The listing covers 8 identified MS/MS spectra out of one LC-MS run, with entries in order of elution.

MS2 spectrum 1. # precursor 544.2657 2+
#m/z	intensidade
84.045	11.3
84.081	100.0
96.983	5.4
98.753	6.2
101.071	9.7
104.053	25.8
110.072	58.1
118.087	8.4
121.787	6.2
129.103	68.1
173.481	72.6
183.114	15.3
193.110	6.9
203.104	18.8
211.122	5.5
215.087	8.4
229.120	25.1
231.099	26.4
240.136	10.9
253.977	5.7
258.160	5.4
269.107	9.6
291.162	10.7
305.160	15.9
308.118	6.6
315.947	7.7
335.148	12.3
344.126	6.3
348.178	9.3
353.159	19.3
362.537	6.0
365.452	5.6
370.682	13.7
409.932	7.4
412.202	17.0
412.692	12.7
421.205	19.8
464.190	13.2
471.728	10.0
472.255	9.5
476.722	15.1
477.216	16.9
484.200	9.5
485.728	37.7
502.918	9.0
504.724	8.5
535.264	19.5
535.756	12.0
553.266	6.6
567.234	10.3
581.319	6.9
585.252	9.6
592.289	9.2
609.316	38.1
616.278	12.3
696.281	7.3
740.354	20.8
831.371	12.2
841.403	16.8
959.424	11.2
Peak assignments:
| m/z | ion |
|---|---|
| 118.087 | y1 |
| 348.178 | y3 |
| 616.278 | y5 |
| 831.371 | y7 |
| 959.424 | y8 |
| 472.255 | b4 |
| 609.316 | b5 |
| 305.160 | b5++ |
| 740.354 | b6 |
| 370.682 | b6++ |
| 841.403 | b7 |
| 421.205 | b7++ |
| 485.728 | b8++ |
| 229.120 | y2-H2O |
| 240.136 | b2-NH3 |
| 592.289 | b5-NH3 |
| 412.202 | b7-H2O++ |
| 412.692 | b7-NH3++ |
| 476.722 | b8-H2O++ |
| 477.216 | b8-NH3++ |
| 581.319 | a5 |
| 535.264 | p-H2O++ |
| 535.756 | p-NH3++ |
| 203.104 | internal TE-CO |
| 231.099 | internal TE |
| 269.107 | internal HM |
| 335.148 | internal SQH-H2O |
| 353.159 | internal SQH |
| 484.200 | internal SQHM |
| 84.045 | imm. E-H2O |
| 84.081 | imm. K-NH3 |
| 101.071 | imm. Q |
| 104.053 | imm. M |
| 110.072 | imm. H |
Putative IDs: {"KQSQHMTEV": "99%"}
PTMs: none; Elemental formula: C44H74N14O16S; Intensity explained: 67%; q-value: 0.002; Neutral mass: 1086.517 Da

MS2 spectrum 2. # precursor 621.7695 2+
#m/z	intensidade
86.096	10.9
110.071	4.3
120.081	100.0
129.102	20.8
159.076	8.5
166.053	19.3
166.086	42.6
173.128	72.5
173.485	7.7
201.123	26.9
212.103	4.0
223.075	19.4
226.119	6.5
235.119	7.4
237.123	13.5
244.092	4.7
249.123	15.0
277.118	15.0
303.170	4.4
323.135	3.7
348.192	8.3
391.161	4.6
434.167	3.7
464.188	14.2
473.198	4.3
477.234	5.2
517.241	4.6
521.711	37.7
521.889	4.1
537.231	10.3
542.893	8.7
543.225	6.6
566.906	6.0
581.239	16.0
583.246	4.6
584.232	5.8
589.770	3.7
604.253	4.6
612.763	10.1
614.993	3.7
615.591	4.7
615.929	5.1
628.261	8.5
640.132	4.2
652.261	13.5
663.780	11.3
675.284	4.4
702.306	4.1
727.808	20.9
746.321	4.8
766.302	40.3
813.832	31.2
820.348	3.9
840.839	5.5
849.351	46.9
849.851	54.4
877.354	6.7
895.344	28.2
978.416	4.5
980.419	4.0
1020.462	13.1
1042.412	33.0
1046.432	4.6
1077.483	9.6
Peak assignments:
| m/z | ion |
|---|---|
| 166.053 | y1 |
| 223.075 | y2 |
| 537.231 | y5 |
| 652.261 | y6 |
| 766.302 | y7 |
| 895.344 | y8 |
| 1042.412 | y9 |
| 521.711 | y9++ |
| 201.123 | b2 |
| 348.192 | b3 |
| 477.234 | b4 |
| 1020.462 | b9 |
| 1077.483 | b10 |
| 159.076 | y2-CH4SO |
| 702.306 | y7-CH4SO |
| 978.416 | y9-CH4SO |
| 173.128 | a2 |
| 589.770 | p-CH4SO++ |
| 612.763 | p-H2O++ |
| 244.092 | internal EN |
| 249.123 | internal FE-CO |
| 277.118 | internal FE |
| 391.161 | internal FEN |
| 473.198 | internal NDKD |
| 86.096 | imm. L/I |
| 120.081 | imm. F |
Putative IDs: {"SLFENDKDAGM(ox)": "99%"}
PTMs: oxidation on M11; Elemental formula: C51H79N13O21S; Intensity explained: 56%; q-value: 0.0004; Neutral mass: 1241.524 Da

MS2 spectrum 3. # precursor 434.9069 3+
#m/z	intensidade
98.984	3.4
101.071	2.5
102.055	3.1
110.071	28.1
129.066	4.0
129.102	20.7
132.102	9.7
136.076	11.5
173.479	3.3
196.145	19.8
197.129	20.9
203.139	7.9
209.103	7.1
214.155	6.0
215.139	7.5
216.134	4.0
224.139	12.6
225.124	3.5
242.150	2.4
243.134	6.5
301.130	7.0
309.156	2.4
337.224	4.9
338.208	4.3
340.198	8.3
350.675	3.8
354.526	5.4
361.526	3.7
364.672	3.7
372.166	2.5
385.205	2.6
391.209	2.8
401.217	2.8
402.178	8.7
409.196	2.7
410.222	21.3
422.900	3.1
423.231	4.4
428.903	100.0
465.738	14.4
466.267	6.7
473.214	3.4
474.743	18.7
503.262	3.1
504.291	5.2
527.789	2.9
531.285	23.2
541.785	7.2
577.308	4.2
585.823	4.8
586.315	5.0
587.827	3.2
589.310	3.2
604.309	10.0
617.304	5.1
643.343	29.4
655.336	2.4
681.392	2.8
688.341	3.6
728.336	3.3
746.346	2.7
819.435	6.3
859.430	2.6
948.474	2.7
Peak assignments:
| m/z | ion |
|---|---|
| 132.102 | y1 |
| 203.139 | y2 |
| 340.198 | y3 |
| 503.262 | y4 |
| 604.309 | y5 |
| 819.435 | y7 |
| 410.222 | y7++ |
| 948.474 | y8 |
| 474.743 | y8++ |
| 531.285 | y9++ |
| 354.526 | y9+++ |
| 587.827 | y10++ |
| 242.150 | b2 |
| 586.315 | b10++ |
| 401.217 | y7-H2O++ |
| 465.738 | y8-H2O++ |
| 224.139 | b2-H2O |
| 225.124 | b2-NH3 |
| 337.224 | b3-H2O |
| 338.208 | b3-NH3 |
| 466.267 | b4-H2O |
| 681.392 | b6-H2O |
| 541.785 | b9-H2O++ |
| 577.308 | b10-H2O++ |
| 101.071 | a1 |
| 214.155 | a2 |
| 428.903 | p-H2O+++ |
| 209.103 | internal HA |
| 215.139 | internal LE-CO |
| 216.134 | internal SK |
| 243.134 | internal LE |
| 301.130 | internal YH |
| 372.166 | internal YHA |
| 402.178 | internal TYH |
| 473.214 | internal TYHA |
| 102.055 | imm. E |
| 110.071 | imm. H |
| 136.076 | imm. Y |
Putative IDs: {"QLLESKTYHAL": "99%"}
PTMs: none; Elemental formula: C59H95N15O18; Intensity explained: 70%; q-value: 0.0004; Neutral mass: 1301.699 Da

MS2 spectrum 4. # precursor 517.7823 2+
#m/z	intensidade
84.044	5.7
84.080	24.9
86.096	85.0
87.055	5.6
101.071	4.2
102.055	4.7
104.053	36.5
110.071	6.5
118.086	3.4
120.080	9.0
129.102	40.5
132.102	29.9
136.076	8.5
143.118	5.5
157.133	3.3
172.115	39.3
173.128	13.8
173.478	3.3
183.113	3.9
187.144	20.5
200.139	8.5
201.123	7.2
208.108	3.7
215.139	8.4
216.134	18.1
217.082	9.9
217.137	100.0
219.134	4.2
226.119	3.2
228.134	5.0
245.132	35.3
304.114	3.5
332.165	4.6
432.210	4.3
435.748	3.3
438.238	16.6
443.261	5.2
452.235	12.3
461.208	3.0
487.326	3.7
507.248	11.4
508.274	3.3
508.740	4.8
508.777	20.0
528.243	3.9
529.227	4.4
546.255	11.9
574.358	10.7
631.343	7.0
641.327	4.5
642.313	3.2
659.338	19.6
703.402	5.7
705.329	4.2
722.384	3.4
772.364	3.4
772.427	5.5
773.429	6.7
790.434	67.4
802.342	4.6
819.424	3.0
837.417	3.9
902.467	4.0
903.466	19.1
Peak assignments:
| m/z | ion |
|---|---|
| 132.102 | y1 |
| 487.326 | y4 |
| 574.358 | y5 |
| 703.402 | y6 |
| 790.434 | y7 |
| 245.132 | b2 |
| 332.165 | b3 |
| 461.208 | b4 |
| 903.466 | b8 |
| 452.235 | b8++ |
| 772.427 | y7-H2O |
| 443.261 | y8-H2O++ |
| 772.364 | b7-H2O |
| 217.137 | a2 |
| 508.777 | p-H2O++ |
| 173.128 | internal LS-CO |
| 183.113 | internal LS-H2O |
| 200.139 | internal NI-CO |
| 201.123 | internal LS |
| 216.134 | internal SK |
| 217.082 | internal SE |
| 228.134 | internal NI |
| 304.114 | internal SES |
| 432.210 | internal SESK |
| 84.044 | imm. E-H2O |
| 84.080 | imm. K-NH3 |
| 86.096 | imm. L/I |
| 87.055 | imm. N |
| 102.055 | imm. E |
| 104.053 | imm. M |
Putative IDs: {"MLSESKNIL": "99%"}
PTMs: none; Elemental formula: C44H79N11O15S; Intensity explained: 66%; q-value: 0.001; Neutral mass: 1033.550 Da

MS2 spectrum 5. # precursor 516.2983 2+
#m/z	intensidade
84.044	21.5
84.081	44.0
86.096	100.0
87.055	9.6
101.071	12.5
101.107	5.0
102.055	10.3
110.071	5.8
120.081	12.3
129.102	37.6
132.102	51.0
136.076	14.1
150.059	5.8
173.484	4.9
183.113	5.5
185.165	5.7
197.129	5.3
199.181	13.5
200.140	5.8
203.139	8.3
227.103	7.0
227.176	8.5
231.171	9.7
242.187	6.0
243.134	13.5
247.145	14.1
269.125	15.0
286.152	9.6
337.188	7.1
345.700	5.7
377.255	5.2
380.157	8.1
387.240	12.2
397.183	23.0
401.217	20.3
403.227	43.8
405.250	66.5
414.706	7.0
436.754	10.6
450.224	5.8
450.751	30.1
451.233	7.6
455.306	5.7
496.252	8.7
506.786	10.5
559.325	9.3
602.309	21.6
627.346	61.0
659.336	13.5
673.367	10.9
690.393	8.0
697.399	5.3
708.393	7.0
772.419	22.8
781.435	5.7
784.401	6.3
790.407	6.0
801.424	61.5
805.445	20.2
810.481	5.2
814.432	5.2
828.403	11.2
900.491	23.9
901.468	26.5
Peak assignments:
| m/z | ion |
|---|---|
| 132.102 | y1 |
| 231.171 | y2 |
| 627.346 | y6 |
| 790.407 | y7 |
| 242.187 | b2 |
| 405.250 | b3 |
| 559.325 | b5 |
| 673.367 | b6 |
| 337.188 | b6++ |
| 801.424 | b7 |
| 401.217 | b7++ |
| 900.491 | b8 |
| 450.751 | b8++ |
| 387.240 | b3-H2O |
| 784.401 | b7-NH3 |
| 101.107 | a1 |
| 377.255 | a3 |
| 269.125 | internal PGN |
| 397.183 | internal PGNQ |
| 496.252 | internal PGNQV |
| 84.044 | imm. Q-NH3 |
| 84.081 | imm. K-NH3 |
| 86.096 | imm. L/I |
| 87.055 | imm. N |
| 101.071 | imm. Q |
| 136.076 | imm. Y |
Putative IDs: {"KLYPGNQVL": "99%"}
PTMs: none; Elemental formula: C48H78N12O13; Intensity explained: 60%; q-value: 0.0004; Neutral mass: 1030.582 Da

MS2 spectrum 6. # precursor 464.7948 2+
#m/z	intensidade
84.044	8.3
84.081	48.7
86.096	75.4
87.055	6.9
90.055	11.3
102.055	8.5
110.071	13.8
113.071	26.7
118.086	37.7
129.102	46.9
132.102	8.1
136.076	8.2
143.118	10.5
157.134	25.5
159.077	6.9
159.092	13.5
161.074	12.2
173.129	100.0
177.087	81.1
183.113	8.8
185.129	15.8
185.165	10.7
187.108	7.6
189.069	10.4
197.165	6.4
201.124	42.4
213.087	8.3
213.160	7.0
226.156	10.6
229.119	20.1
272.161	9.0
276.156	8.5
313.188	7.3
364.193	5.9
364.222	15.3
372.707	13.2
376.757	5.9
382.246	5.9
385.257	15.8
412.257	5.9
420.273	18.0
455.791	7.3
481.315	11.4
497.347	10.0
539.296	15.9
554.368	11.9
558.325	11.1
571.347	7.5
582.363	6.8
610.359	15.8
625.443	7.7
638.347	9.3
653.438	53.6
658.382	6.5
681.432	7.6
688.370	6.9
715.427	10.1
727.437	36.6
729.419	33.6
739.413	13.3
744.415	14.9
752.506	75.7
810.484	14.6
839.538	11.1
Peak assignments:
| m/z | ion |
|---|---|
| 90.055 | y1 |
| 177.087 | y2 |
| 276.156 | y3 |
| 497.347 | b5 |
| 554.368 | b6 |
| 653.438 | b7 |
| 752.506 | b8 |
| 376.757 | b8++ |
| 839.538 | b9 |
| 420.273 | b9++ |
| 159.077 | y2-H2O |
| 625.443 | a7 |
| 455.791 | p-H2O++ |
| 313.188 | internal LAAG |
| 84.081 | imm. K-NH3 |
| 86.096 | imm. L/I |
Putative IDs: {"KLLAAGVVSA": "99%"}
PTMs: none; Elemental formula: C42H77N11O12; Intensity explained: 36%; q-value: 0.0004; Neutral mass: 927.575 Da

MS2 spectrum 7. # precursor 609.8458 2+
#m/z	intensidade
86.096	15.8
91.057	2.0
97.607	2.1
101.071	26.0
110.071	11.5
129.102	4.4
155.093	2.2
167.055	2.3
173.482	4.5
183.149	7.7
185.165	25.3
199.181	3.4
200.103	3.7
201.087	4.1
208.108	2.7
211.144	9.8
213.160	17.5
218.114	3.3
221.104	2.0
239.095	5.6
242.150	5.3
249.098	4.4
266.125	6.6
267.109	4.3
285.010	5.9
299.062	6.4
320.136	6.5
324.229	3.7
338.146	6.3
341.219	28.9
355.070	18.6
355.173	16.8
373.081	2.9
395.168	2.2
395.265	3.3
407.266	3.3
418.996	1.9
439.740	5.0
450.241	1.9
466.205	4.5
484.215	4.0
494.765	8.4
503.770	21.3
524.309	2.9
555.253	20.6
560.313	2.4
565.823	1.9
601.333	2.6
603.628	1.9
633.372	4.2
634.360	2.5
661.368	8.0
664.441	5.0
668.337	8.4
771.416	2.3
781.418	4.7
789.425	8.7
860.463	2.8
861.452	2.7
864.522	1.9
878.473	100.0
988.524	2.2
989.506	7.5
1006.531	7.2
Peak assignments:
| m/z | ion |
|---|---|
| 218.114 | y2 |
| 355.173 | y3 |
| 484.215 | y4 |
| 555.253 | y5 |
| 668.337 | y6 |
| 781.418 | y7 |
| 878.473 | y8 |
| 439.740 | y8++ |
| 1006.531 | y9 |
| 503.770 | y9++ |
| 560.313 | y10++ |
| 213.160 | b2 |
| 341.219 | b3 |
| 664.441 | b6 |
| 864.522 | b8 |
| 200.103 | y2-H2O |
| 201.087 | y2-NH3 |
| 338.146 | y3-NH3 |
| 466.205 | y4-H2O |
| 860.463 | y8-H2O |
| 861.452 | y8-NH3 |
| 988.524 | y9-H2O |
| 989.506 | y9-NH3 |
| 494.765 | y9-H2O++ |
| 185.165 | a2 |
| 601.333 | p-NH3++ |
| 183.149 | internal PL-CO |
| 211.144 | internal PL |
| 242.150 | internal LQ |
| 249.098 | internal EH-H2O |
| 266.125 | internal HQ |
| 267.109 | internal EH |
| 324.229 | internal PLI |
| 395.168 | internal EHQ |
| 395.265 | internal PLIA |
| 524.309 | internal PLIAE |
| 661.368 | internal PLIAEH |
| 86.096 | imm. L/I |
| 101.071 | imm. Q |
| 110.071 | imm. H |
Putative IDs: {"VLQPLIAEHQA": "99%"}
PTMs: none; Elemental formula: C55H91N15O16; Intensity explained: 81%; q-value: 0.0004; Neutral mass: 1217.677 Da

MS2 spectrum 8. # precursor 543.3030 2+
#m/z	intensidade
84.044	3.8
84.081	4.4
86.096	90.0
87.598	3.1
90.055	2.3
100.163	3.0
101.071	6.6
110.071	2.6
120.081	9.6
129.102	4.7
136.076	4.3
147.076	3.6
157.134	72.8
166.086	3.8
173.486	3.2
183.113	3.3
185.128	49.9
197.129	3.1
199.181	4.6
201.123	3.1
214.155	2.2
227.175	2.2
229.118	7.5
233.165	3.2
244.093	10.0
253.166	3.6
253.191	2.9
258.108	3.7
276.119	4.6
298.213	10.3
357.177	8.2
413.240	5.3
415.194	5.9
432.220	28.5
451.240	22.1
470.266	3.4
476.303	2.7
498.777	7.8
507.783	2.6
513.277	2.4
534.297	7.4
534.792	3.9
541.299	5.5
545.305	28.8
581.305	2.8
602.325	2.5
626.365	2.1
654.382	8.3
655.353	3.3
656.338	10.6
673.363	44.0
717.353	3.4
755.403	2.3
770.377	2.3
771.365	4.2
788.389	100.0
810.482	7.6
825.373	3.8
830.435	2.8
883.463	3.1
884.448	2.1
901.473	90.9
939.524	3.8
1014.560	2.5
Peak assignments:
| m/z | ion |
|---|---|
| 90.055 | y1 |
| 147.076 | y2 |
| 276.119 | y3 |
| 432.220 | y4 |
| 545.305 | y5 |
| 673.363 | y6 |
| 788.389 | y7 |
| 901.473 | y8 |
| 451.240 | y8++ |
| 1014.560 | y9 |
| 507.783 | y9++ |
| 185.128 | b2 |
| 298.213 | b3 |
| 413.240 | b4 |
| 541.299 | b5 |
| 654.382 | b6 |
| 810.482 | b7 |
| 939.524 | b8 |
| 470.266 | b8++ |
| 498.777 | b9++ |
| 258.108 | y3-H2O |
| 415.194 | y4-NH3 |
| 655.353 | y6-H2O |
| 656.338 | y6-NH3 |
| 770.377 | y7-H2O |
| 771.365 | y7-NH3 |
| 883.463 | y8-H2O |
| 884.448 | y8-NH3 |
| 157.134 | a2 |
| 534.297 | p-H2O++ |
| 534.792 | p-NH3++ |
| 199.181 | internal LL-CO |
| 201.123 | internal LD-CO |
| 227.175 | internal LL |
| 229.118 | internal LD |
| 244.093 | internal DQ |
| 357.177 | internal LDQ |
| 513.277 | internal DQIR |
| 84.044 | imm. E-H2O |
| 86.096 | imm. L/I |
| 101.071 | imm. Q |
Putative IDs: {"ALLDQIREGA": "99%"}
PTMs: none; Elemental formula: C46H80N14O16; Intensity explained: 90%; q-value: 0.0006; Neutral mass: 1084.591 Da

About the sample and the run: The biological source of the sample is Homo sapiens. Undigested sample; no protease applied. Data were collected with HCD fragmentation on Orbitrap Fusion.